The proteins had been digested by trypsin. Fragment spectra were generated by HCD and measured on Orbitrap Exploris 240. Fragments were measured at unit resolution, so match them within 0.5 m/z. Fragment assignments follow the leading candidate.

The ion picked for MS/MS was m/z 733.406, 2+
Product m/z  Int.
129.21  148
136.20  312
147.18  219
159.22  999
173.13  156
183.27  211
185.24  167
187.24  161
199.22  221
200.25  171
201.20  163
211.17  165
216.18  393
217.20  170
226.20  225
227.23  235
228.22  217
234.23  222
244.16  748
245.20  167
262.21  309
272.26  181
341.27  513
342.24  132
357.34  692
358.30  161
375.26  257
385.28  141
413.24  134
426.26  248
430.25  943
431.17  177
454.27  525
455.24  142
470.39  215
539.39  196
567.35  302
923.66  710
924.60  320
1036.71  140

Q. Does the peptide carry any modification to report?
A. None to report.

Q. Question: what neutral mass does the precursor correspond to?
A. From (m/z − 1.00728) × 2 we get 1464.797 Da.

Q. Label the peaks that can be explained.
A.
* 129.21 = y1-H2O
* 147.18 = y1
* 159.22 = W immonium
* 216.18 = a2
* 226.20 = b2-H2O
* 244.16 = b2
* 357.34 = y3
* 358.30 = y3+i
* 413.24 = b3-NH3
* 430.25 = b3
* 431.17 = b3+i
* 470.39 = y4
* 923.66 = y8
* 924.60 = y8+i
* 1036.71 = y9

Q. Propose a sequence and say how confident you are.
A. NEWIPENILPIK - 99%

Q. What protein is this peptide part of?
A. serine--tRNA ligase (413011, A0A7M7R802), residues 282 to 293.

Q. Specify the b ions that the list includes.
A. b2 and b3.

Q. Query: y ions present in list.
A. y1, y3, y4, y8 and y9.

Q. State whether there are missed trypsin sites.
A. It has none.